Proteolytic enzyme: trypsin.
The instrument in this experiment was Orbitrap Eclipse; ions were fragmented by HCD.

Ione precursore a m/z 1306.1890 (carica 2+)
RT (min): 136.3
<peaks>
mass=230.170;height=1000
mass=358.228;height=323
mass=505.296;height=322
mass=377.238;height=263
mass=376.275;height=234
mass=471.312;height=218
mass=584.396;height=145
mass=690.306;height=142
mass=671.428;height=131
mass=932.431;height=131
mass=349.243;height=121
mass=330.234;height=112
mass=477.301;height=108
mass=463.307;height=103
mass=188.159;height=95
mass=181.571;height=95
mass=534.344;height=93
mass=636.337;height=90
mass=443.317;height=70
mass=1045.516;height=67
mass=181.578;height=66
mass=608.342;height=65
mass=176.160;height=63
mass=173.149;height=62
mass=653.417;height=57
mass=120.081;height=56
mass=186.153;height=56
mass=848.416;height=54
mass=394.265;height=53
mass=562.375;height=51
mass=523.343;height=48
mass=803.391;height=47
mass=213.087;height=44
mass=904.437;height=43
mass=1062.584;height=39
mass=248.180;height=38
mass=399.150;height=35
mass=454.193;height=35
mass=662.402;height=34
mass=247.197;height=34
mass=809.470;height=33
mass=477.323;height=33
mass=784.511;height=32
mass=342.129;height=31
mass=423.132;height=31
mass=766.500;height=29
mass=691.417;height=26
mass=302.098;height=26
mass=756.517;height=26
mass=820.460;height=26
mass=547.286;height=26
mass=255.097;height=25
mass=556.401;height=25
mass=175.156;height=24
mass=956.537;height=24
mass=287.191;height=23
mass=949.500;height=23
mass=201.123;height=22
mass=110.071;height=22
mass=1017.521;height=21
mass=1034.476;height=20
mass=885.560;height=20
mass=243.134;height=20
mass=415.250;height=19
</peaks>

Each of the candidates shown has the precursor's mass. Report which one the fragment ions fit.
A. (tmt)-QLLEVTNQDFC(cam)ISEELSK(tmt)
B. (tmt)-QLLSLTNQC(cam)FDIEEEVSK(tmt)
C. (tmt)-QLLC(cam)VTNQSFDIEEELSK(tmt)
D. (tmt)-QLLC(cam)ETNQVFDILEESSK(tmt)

Final answer: B, (tmt)-QLLSLTNQC(cam)FDIEEEVSK(tmt). b and y ions matched: 5 for A, 13 for B, 5 for C and 5 for D.

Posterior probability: 99%
Assignments:
mz,ion
120.081,immonium F
230.170,intact tag
330.234,a1
358.228,b1
376.275,y1
423.132,internal-C(cam)FD
443.317,a2
463.307,y2
471.312,b2
556.401,a3
562.375,y3
584.396,b3
653.417,b4-H2O
671.428,b4
691.417,y4
756.517,a5
766.500,b5-H2O
784.511,b5
820.460,y5
885.560,b6
949.500,y6
1062.584,y7